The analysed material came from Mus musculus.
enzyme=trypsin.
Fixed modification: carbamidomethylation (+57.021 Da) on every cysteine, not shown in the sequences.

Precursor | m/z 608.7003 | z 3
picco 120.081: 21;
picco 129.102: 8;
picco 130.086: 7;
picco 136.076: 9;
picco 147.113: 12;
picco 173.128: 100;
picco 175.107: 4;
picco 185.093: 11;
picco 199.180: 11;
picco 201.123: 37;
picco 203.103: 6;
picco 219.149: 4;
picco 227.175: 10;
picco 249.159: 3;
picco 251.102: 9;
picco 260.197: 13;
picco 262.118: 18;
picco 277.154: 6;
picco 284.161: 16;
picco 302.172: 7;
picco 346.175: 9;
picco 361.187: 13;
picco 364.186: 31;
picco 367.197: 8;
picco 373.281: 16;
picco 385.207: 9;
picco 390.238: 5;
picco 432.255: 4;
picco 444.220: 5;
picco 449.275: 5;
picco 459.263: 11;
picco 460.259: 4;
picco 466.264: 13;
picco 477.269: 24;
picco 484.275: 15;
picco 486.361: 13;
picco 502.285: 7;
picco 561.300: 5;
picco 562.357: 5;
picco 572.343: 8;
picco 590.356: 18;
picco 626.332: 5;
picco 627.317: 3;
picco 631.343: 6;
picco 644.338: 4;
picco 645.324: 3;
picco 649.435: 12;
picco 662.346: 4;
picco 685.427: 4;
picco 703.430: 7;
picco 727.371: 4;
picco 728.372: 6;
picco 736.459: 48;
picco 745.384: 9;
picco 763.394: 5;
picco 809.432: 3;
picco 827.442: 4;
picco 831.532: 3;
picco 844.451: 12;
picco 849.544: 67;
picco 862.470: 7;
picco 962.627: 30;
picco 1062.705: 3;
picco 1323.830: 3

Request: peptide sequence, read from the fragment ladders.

The precursor sits at m/z 608.7003 with charge 3+, so the neutral mass is 1823.079 Da.

y ions, from the C-terminus, starting at water plus a proton (19.018):
y1 147.113: +128.095 = K
y2 260.197: +113.084 = L/I
y3 373.281: +113.084 = L/I
y4 486.361: +113.080 = L/I
y5 649.435: +163.074 = Y
y6 736.459: +87.024 = S
y7 849.544: +113.085 = L/I
y8 962.627: +113.083 = L/I
Interval from the last y ion to the full peptide (MH+): 861.46 = an unread stretch

From a start of one proton (1.007), the b ions read from the N-terminal end:
b2 201.123: +200.116 = possibly L/I + S, or T + V (order not shown)
b3 302.172: +101.049 = T
b5 502.285: +200.113 = possibly L/I + S, or T + V (order not shown)
b7 763.394: +261.109 = possibly F + N (order not shown)
b8 862.470: +99.076 = V

Reading, N- to C-terminus: {200.116}T{200.113}{261.109}VLLSYLLLK (unresolved stretches are given as masses). L stands for leucine or isoleucine, which have the same mass.

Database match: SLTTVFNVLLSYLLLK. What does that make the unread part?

The gap of 200.116 is SL, calculated 200.116.
The gap of 200.113 is TV, calculated 200.116.
The gap of 261.109 is FN, calculated 261.111.
Total: 1823.081 Da calculated, 1823.079 Da from the precursor.

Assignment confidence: very strong
Assigned peaks: 147.113 (y1); 260.197 (y2); 373.281 (y3); 486.361 (y4); 649.435 (y5); 736.459 (y6); 849.544 (y7); 962.627 (y8); 201.123 (b2); 302.172 (b3); 502.285 (b5); 763.394 (b7); 862.470 (b8); 129.102 (y1-H2O); 130.086 (y1-NH3); 831.532 (y7-H2O); 284.161 (b3-H2O); 385.207 (b4-H2O); 484.275 (b5-H2O); 631.343 (b6-H2O); 745.384 (b7-H2O); 844.451 (b8-H2O); 173.128 (a2); 175.107 (internal TT-CO); 185.093 (internal TT-H2O); 199.180 (internal LL-CO); 203.103 (internal TT); 227.175 (internal LL); 249.159 (internal YL-CO); 251.102 (internal SY); 262.118 (internal FN); 277.154 (internal YL); 346.175 (internal LSY-H2O); 361.187 (internal VFN); 364.186 (internal LSY); 390.238 (internal YLL); 477.269 (internal LLSY); 120.081 (F immonium); 136.076 (Y immonium)